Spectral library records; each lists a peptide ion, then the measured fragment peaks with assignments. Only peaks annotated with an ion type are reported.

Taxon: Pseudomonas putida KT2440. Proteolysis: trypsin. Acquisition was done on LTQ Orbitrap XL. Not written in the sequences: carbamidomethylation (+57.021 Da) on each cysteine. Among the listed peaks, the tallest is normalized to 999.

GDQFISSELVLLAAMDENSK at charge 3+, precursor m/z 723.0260
#1 157.13 = 169 = int(LA-28)
#2 173.06 = 153 = b2
#3 185.13 = 218 = int(LA)
#4 185.17 = 235 = int(LV-28)
#5 213.16 = 97 = int(LV)
#6 301.11 = 391 = b3
#7 448.18 = 253 = b4
#8 477.23 = 299 = y4
#9 592.26 = 272 = y5
#10 794.34 = 911 = y7
#11 865.37 = 999 = y8
#12 977.46 = 167 = b9
#13 978.45 = 439 = y9
#14 1076.53 = 133 = b10
#15 1091.54 = 245 = y10
Confidence: 0.99